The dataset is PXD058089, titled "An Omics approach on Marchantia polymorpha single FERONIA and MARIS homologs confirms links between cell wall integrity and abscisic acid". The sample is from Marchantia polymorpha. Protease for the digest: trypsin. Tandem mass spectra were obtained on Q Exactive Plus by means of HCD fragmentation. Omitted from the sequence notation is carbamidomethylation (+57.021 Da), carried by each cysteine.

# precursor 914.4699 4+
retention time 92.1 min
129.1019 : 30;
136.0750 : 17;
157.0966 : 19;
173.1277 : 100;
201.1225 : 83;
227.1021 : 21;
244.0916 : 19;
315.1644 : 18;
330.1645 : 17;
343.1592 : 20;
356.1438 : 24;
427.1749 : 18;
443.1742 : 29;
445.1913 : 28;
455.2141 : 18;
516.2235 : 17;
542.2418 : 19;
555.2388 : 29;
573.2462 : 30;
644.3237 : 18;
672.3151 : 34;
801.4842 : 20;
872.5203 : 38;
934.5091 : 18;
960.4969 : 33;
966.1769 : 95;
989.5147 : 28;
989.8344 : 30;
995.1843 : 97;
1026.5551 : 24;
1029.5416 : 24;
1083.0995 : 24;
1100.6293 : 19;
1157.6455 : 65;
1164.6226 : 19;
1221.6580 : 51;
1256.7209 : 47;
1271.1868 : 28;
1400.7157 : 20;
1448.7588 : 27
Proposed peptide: SLEDAGVSPEEVNYINAHATSTIVGDLAEVNALKK
Reliability: secure, 99%
PTMs: none
Formula: C158H256N42O57
Theoretical neutral mass: 3653.8424 Da
Protein match: 3-oxoacyl-[acyl-carrier-protein] synthase I, chloroplastic (AXG93_1200s1550, A0A176WKY2)
Protein's organism: Marchantia polymorpha
Observed mass: 3653.850 Da
Stretches of unproven order: S1-L2, P9-E11, N16-I23, D26-L27, E29-K35
Ions assigned: y_1-H2O 129.1019 | imm Y 136.0750 | int(GV) 157.0966 | a_2 173.1277 | b_2 201.1225 | int(PE) 227.1021 | int(DAG) 244.0916 | int(AGVS) 315.1644 | b_3 330.1645 | int(EVN) 343.1592 | int(PEE) 356.1438 | b_4-H2O 427.1749 | int(SPEE) 443.1742 | b_4 445.1913 | int(PEEV) 455.2141 | b_5 516.2235 | b_6-H2O 555.2388 | b_6 573.2462 | a_7 644.3237 | b_7 672.3151 | y_7 801.4842 | y_8 872.5203 | y_27(3+) 966.1769 | y_28(3+) 995.1843 | y_20(2+) 1026.5551 | y_21(2+) 1083.0995 | y_10 1100.6293 | y_11 1157.6455 | y_22(2+) 1164.6226 | y_23(2+) 1221.6580 | y_12 1256.7209 | y_24(2+) 1271.1868 | y_27(2+) 1448.7588